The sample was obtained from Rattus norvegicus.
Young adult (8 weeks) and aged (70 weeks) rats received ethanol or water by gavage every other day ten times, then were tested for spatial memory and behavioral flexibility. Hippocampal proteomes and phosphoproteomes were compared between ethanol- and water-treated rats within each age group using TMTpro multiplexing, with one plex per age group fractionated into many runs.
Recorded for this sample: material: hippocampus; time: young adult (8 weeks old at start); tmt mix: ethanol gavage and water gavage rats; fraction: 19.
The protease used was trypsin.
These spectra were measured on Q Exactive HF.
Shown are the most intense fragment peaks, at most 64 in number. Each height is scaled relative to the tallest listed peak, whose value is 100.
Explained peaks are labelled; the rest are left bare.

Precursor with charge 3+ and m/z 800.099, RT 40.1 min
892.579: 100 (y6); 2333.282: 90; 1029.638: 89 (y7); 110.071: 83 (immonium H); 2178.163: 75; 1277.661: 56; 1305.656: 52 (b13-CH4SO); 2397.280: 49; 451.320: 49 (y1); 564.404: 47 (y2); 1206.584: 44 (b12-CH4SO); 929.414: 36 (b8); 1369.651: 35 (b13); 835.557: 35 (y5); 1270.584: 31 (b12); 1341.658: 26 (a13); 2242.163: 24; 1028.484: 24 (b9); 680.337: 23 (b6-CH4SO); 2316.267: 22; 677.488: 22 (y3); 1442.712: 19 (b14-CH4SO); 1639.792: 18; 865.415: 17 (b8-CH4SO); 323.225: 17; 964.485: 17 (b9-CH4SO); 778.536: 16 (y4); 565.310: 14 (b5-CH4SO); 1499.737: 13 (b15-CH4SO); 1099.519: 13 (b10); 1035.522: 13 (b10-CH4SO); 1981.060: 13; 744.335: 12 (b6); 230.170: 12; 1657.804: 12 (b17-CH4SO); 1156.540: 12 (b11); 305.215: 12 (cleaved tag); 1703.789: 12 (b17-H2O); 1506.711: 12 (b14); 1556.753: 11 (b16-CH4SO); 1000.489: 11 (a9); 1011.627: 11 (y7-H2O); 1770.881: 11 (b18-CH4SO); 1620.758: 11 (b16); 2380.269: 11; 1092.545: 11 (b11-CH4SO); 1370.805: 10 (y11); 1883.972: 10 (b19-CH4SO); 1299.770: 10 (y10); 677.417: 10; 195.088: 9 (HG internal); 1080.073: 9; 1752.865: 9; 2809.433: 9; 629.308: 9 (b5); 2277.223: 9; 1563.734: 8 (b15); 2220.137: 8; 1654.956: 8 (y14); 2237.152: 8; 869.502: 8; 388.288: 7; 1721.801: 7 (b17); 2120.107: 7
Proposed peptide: IM[+15.9949]RPDDANVAGNVHGGTILK[+304.2071] [highly likely, 85%]; alternatively IMRP[+15.9949]DDANVAGNVHGGTILK[+304.2071] [less likely, 15%]
Positional isomers that this scan does not fully resolve.
Modified residues: oxidation on M2 and a TMTpro tag on K20; Elemental formula: C96[13C]7H173N29[15N]2O32S; Explained intensity: 69%; Bond coverage: 14 of 19